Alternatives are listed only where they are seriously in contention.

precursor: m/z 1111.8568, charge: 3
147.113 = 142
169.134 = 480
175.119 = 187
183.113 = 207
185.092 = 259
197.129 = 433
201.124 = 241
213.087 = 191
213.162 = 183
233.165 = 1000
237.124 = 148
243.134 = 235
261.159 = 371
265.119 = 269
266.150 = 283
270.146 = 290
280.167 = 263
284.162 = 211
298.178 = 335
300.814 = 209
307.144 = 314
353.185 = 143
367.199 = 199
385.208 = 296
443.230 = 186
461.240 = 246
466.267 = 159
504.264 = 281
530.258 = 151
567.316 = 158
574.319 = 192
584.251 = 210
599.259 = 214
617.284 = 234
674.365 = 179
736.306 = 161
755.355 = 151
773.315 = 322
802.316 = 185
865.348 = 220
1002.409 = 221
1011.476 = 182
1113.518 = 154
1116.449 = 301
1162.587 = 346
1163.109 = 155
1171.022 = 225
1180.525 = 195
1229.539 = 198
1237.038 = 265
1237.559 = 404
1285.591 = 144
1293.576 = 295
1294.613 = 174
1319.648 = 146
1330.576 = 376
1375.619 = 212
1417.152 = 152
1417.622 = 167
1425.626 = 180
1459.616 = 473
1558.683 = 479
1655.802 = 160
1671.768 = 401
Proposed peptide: LSSPVTYIDQTDDNIIVETLNHEHYEC[Carbamidomethyl]K
Probability: 99%
Other possibilities: none found
Molecular formula: C144H221N37O52S
Monoisotopic mass: 3332.5507 Da
Error: -0.6 ppm
Share of listed intensity explained: 49%
Backbone bonds with an ion: 17 of 27
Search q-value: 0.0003
What each peak is:
147.113  y1+
183.113  b2-H2O+
201.124  b2+
266.150  int. SPV-H2O
270.146  b3-H2O+
280.167  int. PVT-H2O
284.162  int. SPV
298.178  int. PVT
307.144  y2+
367.199  b4-H2O+
385.208  b4+
461.240  int. PVTY
466.267  b5-H2O+
567.316  b6-H2O+
574.319  int. PVTYI
599.259  y4+
736.306  y5+
865.348  y6+
1002.409  y7+
1116.449  y8+
1171.022  y19-NH3++
1229.539  y9+
1237.038  y20++
1293.576  y21++
1330.576  y10+
1417.152  y23-NH3++
1417.622  b13-H2O+
1425.626  y23++
1459.616  y11+
1558.683  y12+
1671.768  y13+

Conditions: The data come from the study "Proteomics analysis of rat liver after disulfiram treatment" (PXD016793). This one is from Rattus norvegicus. Sample details: strain: Sprague-Dawley; material: liver; treatment: disulfiram; dose: 100 mg/kg body weight; medium: standard diet; time: 12 weeks. Proteins were cut into peptides with trypsin. Data were collected with HCD fragmentation on Q Exactive.